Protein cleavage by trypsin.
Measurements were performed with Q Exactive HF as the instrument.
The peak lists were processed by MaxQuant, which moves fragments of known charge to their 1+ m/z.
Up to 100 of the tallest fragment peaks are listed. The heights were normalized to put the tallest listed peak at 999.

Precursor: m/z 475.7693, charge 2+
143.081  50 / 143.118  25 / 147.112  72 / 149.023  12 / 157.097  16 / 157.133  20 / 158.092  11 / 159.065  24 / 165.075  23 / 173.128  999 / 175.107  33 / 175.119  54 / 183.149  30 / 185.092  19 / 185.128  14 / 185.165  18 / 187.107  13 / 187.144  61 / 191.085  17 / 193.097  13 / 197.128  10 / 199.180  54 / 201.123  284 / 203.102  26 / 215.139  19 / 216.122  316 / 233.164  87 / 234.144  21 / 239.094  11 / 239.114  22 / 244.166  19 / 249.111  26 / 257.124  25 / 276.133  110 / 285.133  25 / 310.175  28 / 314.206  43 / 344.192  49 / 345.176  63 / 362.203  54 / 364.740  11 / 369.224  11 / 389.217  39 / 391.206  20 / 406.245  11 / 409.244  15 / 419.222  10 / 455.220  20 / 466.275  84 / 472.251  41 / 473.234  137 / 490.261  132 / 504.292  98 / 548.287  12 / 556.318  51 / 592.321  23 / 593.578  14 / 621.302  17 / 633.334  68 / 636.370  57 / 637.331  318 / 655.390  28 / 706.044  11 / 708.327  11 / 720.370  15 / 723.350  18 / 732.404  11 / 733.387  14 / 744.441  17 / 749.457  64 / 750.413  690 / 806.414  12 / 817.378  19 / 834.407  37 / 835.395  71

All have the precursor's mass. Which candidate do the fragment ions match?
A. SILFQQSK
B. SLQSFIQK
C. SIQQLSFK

SILFQQSK, choice A.

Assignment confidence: secure, 99%
Explained peaks: y1 +K = 147.112 | y2 +S = 234.144 | y3 +Q = 362.203 | y4 +Q = 490.261 | y5 +F = 637.331 | y6 +L = 750.413 | b2 +SI = 201.123 | b3 +L = 314.206 | y3-18 = 344.192 | y3-17 = 345.176 | y4-18 = 472.251 | y4-17 = 473.234 | y6-18 = 732.404 | y6-17 = 733.387 | a2 = 173.128 | internal QQ = 257.124 | internal FQ = 276.133 | internal LFQ = 389.217